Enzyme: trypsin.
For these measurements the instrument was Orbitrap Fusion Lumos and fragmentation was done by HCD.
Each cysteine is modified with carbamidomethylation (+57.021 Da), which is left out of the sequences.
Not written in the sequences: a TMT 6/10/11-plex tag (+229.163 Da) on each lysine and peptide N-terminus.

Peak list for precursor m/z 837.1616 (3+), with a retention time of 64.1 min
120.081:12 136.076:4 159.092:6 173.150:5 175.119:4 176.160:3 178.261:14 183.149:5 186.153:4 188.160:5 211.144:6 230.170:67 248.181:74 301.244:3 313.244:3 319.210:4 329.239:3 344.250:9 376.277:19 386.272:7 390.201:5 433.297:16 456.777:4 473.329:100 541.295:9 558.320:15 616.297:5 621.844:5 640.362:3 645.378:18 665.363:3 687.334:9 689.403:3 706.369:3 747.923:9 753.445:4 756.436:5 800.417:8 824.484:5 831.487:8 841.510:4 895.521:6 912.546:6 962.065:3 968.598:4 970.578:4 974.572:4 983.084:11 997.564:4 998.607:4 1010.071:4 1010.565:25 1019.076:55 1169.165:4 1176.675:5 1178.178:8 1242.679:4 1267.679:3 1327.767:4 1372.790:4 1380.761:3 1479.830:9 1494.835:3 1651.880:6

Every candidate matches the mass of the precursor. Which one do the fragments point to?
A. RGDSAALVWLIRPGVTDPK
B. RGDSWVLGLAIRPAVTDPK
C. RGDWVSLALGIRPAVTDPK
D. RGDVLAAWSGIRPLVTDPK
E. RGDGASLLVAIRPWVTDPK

D, RGDVLAAWSGIRPLVTDPK.

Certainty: confident, 99%
Ions assigned: y1 +K at 376.277; y2 +P at 473.329; y4 +TD at 689.403; y7 +PLV at 998.607; b1 +R at 386.272; b3 +GD at 558.320; b6 +VLA at 841.510; b7 +A at 912.546; b7(2+) at 456.777; b10 +WSG at 1242.679; b10(2+) at 621.844; b12(2+) +IR at 756.436; b17(2+) at 1019.076; b3-NH3 at 541.295; b4-NH3 at 640.362; b5-NH3 at 753.445; b6-NH3 at 824.484; b7-NH3 at 895.521; b12-NH3 at 1494.835; b12-NH3(2+) at 747.923; b17-H2O(2+) at 1010.071; b17-NH3(2+) at 1010.565; precursor-NH3(3+) at 831.487; int PL-CO at 183.149; int PL at 211.144; Imm-W at 159.092; cleaved tag at 230.170